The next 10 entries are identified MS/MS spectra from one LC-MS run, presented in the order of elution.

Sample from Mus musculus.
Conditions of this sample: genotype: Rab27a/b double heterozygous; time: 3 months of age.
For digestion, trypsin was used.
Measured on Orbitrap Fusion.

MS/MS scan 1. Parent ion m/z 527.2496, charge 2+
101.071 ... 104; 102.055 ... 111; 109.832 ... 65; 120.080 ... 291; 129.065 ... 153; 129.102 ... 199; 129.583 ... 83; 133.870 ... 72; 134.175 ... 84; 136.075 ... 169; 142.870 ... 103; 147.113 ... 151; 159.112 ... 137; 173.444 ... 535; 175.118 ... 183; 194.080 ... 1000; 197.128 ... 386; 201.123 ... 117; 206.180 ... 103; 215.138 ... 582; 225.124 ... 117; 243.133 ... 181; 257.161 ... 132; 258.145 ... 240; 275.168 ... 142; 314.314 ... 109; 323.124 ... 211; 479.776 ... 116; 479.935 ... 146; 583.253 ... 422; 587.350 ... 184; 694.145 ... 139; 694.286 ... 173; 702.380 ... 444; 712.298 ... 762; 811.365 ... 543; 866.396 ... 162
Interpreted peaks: 147.11 [y(1) +K]; 275.17 [y(2) +Q]; 583.25 [y(4) +C[+58.0055]F]; 712.30 [y(5) +E]; 811.37 [y(6) +V]; 243.13 [b(2) +EL]; 129.10 [y(1)-H2O]; 257.16 [y(2)-H2O]; 258.15 [y(2)-NH3]; 694.29 [y(5)-H2O]; 225.12 [b(2)-H2O]; 102.06 [a(1)]; 215.14 [a(2)]; 101.07 [Q immonium]; 120.08 [F immonium]
Call: ELVEC[+58.0055]FQK (high)

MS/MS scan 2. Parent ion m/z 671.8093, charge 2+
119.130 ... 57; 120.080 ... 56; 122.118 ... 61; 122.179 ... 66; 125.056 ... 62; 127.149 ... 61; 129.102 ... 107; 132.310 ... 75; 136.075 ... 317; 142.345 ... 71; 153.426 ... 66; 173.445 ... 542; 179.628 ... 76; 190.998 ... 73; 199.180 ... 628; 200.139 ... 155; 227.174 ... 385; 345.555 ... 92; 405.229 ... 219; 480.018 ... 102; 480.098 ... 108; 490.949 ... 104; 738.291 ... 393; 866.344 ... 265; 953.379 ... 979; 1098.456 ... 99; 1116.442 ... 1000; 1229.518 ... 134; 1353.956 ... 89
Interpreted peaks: 405.23 [y(3) +VMR]; 738.29 [y(6) +C[+58.0055]GD]; 866.34 [y(7) +Q]; 953.38 [y(8) +S]; 1116.44 [y(9) +Y]; 1229.52 [y(10) +L]; 227.17 [b(2) +IL]; 199.18 [a(2)]; 136.08 [Y immonium]
Call: ILYSQC[+58.0055]GDVMR (high)

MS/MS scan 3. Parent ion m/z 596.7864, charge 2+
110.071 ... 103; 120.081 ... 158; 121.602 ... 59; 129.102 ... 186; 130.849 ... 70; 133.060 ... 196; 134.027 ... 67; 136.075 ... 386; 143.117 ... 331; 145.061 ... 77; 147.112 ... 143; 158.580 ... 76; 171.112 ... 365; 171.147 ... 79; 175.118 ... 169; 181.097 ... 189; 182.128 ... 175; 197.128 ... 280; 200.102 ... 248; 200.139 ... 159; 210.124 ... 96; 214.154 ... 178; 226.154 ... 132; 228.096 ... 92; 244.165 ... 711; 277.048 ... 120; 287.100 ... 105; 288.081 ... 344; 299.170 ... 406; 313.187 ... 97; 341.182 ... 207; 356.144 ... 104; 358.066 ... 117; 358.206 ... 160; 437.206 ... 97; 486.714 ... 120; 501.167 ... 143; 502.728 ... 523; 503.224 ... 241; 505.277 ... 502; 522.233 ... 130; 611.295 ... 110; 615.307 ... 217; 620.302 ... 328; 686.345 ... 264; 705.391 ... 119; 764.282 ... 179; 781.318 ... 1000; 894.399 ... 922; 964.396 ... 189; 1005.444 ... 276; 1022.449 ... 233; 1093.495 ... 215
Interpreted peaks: 147.11 [y(1) +K]; 244.17 [y(2) +P]; 358.21 [y(3) +N]; 505.28 [y(4) +F]; 620.30 [y(5) +D]; 781.32 [y(6) +C[+58.0055]]; 894.40 [y(7) +L]; 1022.45 [y(8) +Q]; 1093.50 [y(9) +A]; 171.11 [b(2) +VA]; 299.17 [b(3) +Q]; 129.10 [y(1)-H2O]; 226.15 [y(2)-H2O]; 341.18 [y(3)-NH3]; 764.28 [y(6)-NH3]; 502.73 [y(8)-H2O^2]; 503.22 [y(8)-NH3^2]; 143.12 [a(2)]; 200.10 [internal AQ]; 277.05 [internal C[+58.0055]D]; 313.19 [internal AQL]; 120.08 [F immonium]
Call: VAQLC[+58.0055]DFNPK (high)

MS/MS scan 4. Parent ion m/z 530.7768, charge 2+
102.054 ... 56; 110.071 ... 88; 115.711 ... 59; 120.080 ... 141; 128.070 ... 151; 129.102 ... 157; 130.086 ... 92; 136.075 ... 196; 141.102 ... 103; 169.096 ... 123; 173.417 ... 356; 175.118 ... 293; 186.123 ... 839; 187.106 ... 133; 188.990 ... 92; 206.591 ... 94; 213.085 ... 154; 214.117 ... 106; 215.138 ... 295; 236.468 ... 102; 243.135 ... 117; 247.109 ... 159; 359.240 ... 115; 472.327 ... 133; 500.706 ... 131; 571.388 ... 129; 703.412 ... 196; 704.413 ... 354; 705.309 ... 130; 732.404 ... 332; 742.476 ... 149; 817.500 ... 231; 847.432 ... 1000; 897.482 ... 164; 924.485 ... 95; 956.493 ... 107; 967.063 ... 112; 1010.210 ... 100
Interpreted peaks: 175.12 [y(1) +R]; 359.24 [y(3) +LA]; 472.33 [y(4) +L]; 571.39 [y(5) +V]; 732.40 [y(6) +C[+58.0055]]; 847.43 [y(7) +D]; 214.12 [b(2) +NV]; 186.12 [a(2)]
Call: NVDC[+58.0055]VLLAR (high)

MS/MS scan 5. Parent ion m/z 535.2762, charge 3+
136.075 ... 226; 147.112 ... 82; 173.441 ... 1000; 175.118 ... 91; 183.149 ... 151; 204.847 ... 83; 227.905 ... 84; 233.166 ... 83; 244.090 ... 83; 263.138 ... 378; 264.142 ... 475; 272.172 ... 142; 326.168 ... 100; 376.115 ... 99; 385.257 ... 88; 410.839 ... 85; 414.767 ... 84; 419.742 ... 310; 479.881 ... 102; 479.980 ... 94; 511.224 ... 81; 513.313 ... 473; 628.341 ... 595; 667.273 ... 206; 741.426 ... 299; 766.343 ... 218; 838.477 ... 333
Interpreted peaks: 175.12 [y(1) +R]; 272.17 [y(2) +P]; 385.26 [y(3) +L]; 513.31 [y(4) +Q]; 628.34 [y(5) +D]; 741.43 [y(6) +L]; 838.48 [y(7) +P]; 419.74 [y(7)^2]; 667.27 [b(5)]; 766.34 [b(6) +V]; 376.12 [internal VC[+58.0055]D]; 136.08 [Y immonium]
Call: YKVC[+58.0055]DVPLDQLPR (high)

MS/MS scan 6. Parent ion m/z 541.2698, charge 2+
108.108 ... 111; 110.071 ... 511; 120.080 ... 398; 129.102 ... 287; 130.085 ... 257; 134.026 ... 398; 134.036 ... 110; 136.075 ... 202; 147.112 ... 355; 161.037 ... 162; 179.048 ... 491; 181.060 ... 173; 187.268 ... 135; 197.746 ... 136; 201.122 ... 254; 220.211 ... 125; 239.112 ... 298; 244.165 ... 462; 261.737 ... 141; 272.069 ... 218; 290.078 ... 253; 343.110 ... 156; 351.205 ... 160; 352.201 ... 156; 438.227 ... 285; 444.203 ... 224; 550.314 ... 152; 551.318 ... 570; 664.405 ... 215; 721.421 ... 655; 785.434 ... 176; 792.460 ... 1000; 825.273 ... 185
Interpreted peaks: 147.11 [y(1) +K]; 351.21 [y(3) +GF]; 438.23 [y(4) +S]; 551.32 [y(5) +L]; 664.41 [y(6) +I]; 721.42 [y(7) +G]; 792.46 [y(8) +A]; 290.08 [b(2) +C[+58.0055]Q]; 129.10 [y(1)-H2O]; 130.09 [y(1)-NH3]; 272.07 [b(2)-H2O]; 343.11 [b(3)-H2O]; 134.03 [a(1)]; 201.12 [internal LS]; 120.08 [F immonium]
Call: C[+58.0055]QAGILSGFK (high)

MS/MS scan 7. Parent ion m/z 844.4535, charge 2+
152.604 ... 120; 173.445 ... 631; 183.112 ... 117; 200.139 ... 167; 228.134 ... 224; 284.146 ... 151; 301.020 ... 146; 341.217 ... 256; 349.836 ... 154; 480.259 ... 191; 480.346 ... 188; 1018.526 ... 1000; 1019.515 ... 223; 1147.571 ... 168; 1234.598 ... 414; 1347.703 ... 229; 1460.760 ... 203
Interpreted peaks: 1018.53 [y(9)]; 1147.57 [y(10) +E]; 1234.60 [y(11) +S]; 1460.76 [y(13) +LL]; 228.13 [b(2) +QV]; 341.22 [b(3) +L]; 200.14 [a(2)]
Call: QVLLSEPQEAAALYR (high)
Calculated mass: 1686.8941 Da | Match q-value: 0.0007

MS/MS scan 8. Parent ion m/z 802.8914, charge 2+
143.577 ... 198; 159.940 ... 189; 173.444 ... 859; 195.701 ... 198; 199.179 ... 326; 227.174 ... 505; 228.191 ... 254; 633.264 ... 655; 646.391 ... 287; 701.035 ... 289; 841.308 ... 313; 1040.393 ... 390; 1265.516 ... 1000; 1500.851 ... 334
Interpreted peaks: 841.31 [y(7)]; 1040.39 [y(9) +QA]; 1265.52 [y(11) +PQ]; 633.26 [y(11)^2]; 227.17 [b(2) +LL]; 199.18 [a(2)]
Call: LLLPQQAGFGEC[+58.0055]DR (high)

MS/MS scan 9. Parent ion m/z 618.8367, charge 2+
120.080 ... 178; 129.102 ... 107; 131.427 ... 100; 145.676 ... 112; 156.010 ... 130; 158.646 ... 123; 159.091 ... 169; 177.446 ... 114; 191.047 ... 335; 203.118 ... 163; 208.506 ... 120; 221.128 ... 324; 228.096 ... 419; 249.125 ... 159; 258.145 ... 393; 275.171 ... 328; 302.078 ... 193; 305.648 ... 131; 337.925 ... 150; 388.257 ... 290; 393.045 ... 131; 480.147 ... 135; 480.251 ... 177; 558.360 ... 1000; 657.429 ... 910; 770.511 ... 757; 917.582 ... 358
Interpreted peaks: 275.17 [y(2) +QK]; 388.26 [y(3) +I]; 558.36 [y(5) +GL]; 657.43 [y(6) +V]; 770.51 [y(7) +L]; 917.58 [y(8) +F]; 129.10 [y(1)-H2O]; 258.15 [y(2)-NH3]; 302.08 [b(3)-H2O]; 191.05 [a(2)]; 221.13 [internal TF-CO]; 249.13 [internal TF]; 120.08 [F immonium]
Call: GC[+58.0055]TFLVGLIQK (high)

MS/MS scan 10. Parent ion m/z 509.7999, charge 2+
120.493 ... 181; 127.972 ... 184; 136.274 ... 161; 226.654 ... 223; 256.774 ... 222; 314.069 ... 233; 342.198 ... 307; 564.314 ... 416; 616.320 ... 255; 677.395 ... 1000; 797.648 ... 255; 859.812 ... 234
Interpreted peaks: 564.31 [y(5)]; 677.40 [y(6) +I]; 342.20 [b(3) +LLD]
Call: LLDIFGVNK (high)
Calculated mass: 1017.5859 Da | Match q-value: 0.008